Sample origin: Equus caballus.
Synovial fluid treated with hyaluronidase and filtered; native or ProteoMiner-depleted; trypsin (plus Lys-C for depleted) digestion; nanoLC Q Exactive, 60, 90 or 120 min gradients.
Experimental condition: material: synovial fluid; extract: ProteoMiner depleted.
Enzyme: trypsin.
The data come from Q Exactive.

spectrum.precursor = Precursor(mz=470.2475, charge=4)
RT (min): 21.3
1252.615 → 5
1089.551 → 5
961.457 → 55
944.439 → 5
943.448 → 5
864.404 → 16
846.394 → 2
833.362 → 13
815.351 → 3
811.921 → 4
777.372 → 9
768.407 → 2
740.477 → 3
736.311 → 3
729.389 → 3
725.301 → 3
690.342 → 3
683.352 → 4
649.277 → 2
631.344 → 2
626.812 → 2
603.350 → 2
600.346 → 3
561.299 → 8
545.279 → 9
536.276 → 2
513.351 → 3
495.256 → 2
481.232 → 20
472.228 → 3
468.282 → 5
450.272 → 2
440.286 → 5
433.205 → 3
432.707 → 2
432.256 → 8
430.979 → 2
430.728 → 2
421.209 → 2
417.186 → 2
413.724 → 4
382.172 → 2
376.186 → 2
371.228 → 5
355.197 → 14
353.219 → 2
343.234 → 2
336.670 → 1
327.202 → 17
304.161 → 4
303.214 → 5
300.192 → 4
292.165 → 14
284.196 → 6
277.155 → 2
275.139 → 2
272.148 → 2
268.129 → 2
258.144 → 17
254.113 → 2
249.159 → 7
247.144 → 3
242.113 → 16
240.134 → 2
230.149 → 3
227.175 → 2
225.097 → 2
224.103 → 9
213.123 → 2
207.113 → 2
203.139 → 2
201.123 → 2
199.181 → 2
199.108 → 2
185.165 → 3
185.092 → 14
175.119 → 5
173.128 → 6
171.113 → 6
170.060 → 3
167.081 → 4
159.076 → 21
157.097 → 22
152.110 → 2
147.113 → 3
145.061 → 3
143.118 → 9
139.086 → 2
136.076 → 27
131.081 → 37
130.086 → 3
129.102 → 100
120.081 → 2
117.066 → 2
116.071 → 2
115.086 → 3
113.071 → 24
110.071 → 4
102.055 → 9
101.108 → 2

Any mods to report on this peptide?
The answer is no.

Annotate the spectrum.
* 147.113 = y1 +K
* 303.214 = y2 +R
* 152.110 = y2 2+
* 432.256 = y3 +E
* 561.299 = y4 +E
* 690.342 = y5 +E
* 777.372 = y6 +S
* 864.404 = y7 +S
* 432.707 = y7 2+
* 961.457 = y8 +P
* 481.232 = y8 2+
* 1089.551 = y9 +K
* 545.279 = y9 2+
* 1252.615 = y10 +Y
* 626.812 = y10 2+
* 683.352 = y11 2+ +L
* 768.407 = y13 2+ +GI
* 811.921 = y14 2+ +S
* 430.728 = y15 4+ +P
* 159.076 = b2 +GT
* 129.102 = y1-H2O
* 130.086 = y1-NH3
* 272.148 = y4-H2O 2+
* 336.670 = y5-H2O 2+
* 846.394 = y7-H2O
* 943.448 = y8-H2O
* 944.439 = y8-NH3
* 472.228 = y8-H2O 2+
* 536.276 = y9-H2O 2+
* 382.172 = b5-H2O
* 495.256 = b6-H2O
* 131.081 = a2
* 224.103 = int(PSG-H2O)
* 240.134 = int(SGI-H2O)
* 242.113 = int(PSG)
* 258.144 = int(SGI)
* 284.196 = int(GIL)
* 355.197 = int(PSGI)
* 371.228 = int(SGIL)
* 468.282 = int(PSGIL)
* 631.344 = int(PSGILY)
* 101.108 = Imm-K
* 102.055 = Imm-E
* 136.076 = Imm-Y
* 430.979 = y15 4+ M+1

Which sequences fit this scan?
GTPSGILYKPSSEEERK
How sure: 99%